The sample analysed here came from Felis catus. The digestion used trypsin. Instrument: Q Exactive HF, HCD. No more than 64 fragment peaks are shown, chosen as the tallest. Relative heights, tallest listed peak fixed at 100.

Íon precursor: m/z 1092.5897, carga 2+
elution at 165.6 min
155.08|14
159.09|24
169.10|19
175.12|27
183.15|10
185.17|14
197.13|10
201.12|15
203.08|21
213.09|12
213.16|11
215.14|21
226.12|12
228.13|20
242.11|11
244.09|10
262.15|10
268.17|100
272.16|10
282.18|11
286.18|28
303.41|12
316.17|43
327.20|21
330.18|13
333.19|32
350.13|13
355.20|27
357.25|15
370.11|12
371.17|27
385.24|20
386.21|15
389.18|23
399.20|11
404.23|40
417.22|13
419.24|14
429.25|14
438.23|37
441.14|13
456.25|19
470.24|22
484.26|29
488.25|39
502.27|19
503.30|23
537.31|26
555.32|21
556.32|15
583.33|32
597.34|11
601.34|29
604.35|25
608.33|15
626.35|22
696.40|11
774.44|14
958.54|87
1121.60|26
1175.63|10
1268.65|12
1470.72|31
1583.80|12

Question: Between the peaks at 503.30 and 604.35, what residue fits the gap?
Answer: The step is 101.05; threonine (T) has residue mass 101.05 and matches it.

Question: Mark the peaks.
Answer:
b3-H2O: 268.17
y9: 958.54
y2-NH3: 316.17
y3: 404.23
b5: 488.25
y2: 333.19
b6-H2O: 583.33
y13: 1470.72
b6: 601.34
b3: 286.18
internal-PSGL: 355.20
y10: 1121.60
y5: 604.35
immonium W: 159.09
y4: 503.30
b5-H2O: 470.24
internal-TL: 215.14
internal-VC: 203.08
b4: 385.24
internal-IS: 201.12
a4: 357.25
internal-LVCL: 429.25
y7: 774.44
internal-LV-CO: 185.17
b2-H2O: 155.08
internal-SDF: 350.13
internal-TLVC: 417.22
internal-CLI: 330.18
y11: 1268.65
y14: 1583.80
internal-LV: 213.16
internal-PSG: 242.11
internal-TL-H2O: 197.13
internal-GLT: 272.16

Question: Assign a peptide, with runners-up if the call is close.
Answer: ATLVCLISDFYPSGLTVAWK
Assignment confidence: confident
Close rivals: none in contention

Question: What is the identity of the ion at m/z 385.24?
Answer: The signal at m/z 385.24 is annotated b4: the first 4 residues (ATLV), charge 1+.

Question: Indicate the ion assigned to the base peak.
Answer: m/z 268.17 is identified as b3-H2O, representing the first 3 residues (ATL), charge 1+ after loss of water.

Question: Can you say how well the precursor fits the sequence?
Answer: With a calculated m/z of 1092.5741, the error comes to +14.3 ppm.